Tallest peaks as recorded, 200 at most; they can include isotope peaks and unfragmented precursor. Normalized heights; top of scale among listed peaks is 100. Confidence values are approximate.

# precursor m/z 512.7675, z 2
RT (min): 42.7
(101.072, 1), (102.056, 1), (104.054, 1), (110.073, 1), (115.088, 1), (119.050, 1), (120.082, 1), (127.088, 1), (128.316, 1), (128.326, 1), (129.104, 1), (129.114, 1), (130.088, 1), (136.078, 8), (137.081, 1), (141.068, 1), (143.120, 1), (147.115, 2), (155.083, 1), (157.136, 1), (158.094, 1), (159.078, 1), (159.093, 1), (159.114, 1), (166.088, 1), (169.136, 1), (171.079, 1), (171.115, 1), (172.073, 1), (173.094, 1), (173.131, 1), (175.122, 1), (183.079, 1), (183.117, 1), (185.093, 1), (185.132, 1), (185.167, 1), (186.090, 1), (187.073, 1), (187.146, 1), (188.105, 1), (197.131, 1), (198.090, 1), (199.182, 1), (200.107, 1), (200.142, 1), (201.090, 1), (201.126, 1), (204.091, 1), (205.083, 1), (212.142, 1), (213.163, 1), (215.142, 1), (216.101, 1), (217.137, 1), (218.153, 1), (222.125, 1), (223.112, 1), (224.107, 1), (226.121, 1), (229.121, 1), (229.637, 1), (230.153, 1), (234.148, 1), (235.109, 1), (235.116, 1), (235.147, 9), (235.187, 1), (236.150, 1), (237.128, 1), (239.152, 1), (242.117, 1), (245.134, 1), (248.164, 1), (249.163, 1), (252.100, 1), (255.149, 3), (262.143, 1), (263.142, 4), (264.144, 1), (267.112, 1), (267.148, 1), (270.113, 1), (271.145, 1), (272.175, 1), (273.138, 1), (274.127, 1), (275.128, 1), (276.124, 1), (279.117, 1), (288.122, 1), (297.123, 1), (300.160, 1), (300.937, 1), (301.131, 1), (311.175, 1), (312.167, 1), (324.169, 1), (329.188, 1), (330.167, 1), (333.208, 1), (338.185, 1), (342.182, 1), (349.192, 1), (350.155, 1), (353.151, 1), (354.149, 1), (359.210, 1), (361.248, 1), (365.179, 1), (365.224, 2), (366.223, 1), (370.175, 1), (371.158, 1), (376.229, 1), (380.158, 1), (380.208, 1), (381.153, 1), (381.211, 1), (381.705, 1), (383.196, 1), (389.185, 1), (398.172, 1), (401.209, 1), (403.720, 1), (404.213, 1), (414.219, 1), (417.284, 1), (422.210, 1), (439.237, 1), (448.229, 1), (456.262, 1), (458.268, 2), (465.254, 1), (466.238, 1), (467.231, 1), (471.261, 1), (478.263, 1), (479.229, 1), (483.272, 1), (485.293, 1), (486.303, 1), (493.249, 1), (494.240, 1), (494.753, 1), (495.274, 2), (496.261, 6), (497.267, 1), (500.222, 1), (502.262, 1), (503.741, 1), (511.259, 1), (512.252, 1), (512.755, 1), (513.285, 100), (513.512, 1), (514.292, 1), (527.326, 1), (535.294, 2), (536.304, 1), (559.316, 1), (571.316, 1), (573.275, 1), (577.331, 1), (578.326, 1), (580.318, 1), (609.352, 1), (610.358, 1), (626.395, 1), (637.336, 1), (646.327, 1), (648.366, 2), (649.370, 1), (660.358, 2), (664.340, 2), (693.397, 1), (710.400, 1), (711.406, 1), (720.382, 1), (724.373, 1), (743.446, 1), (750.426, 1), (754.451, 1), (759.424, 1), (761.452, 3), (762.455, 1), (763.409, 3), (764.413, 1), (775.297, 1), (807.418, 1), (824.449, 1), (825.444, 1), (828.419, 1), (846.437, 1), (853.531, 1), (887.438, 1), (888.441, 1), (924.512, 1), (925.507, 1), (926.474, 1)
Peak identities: 496.261 y4, 365.224 y3, 147.115 y1, 609.352 y5, 218.153 y2, 183.079 b2-H2O, 129.104 y1-H2O, 173.094 a2, 130.088 y1-NH3, 398.172 b4-H2O, 710.400 y6, 120.082 imm. F, 824.449 y7, 297.123 b3-H2O, 102.056 a1, 403.720 y7-H2O²⁺, 201.090 b2, 497.267 y4+i, 201.126 y2-NH3, 404.213 y7-NH3²⁺, 711.406 y6+i, 200.142 y2-H2O, 610.358 y5+i, 329.188 NTL internal, 439.237 y8-H2O²⁺, 807.418 y7-NH3, 350.155 MFA internal, 104.054 imm. M, 311.175 NTL-H2O internal
Candidates, best first:
#1 EANTLMFAK | 0.99
Modified residues: none
Molecular formula: C45H73N11O14S
Share of listed intensity explained: 12%
Cleavages seen: 7 of 8
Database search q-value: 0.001
Likely also present: SIHELLGETTPVDK, charge 3, m/z 513.61; its peaks: 262.143 y2, 338.185 b3, 458.268 y4, 467.231 b4, 559.316 y5, 580.318 b5, 750.426 b7, 846.437 y8

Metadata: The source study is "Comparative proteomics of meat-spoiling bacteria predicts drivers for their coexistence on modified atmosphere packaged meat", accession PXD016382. Recorded for this sample: material: bacterial cells; medium: meat simulation medium; time: exponential growth phase. Digestion: trypsin. Recorded with HCD fragmentation (instrument: Q Exactive HF-X).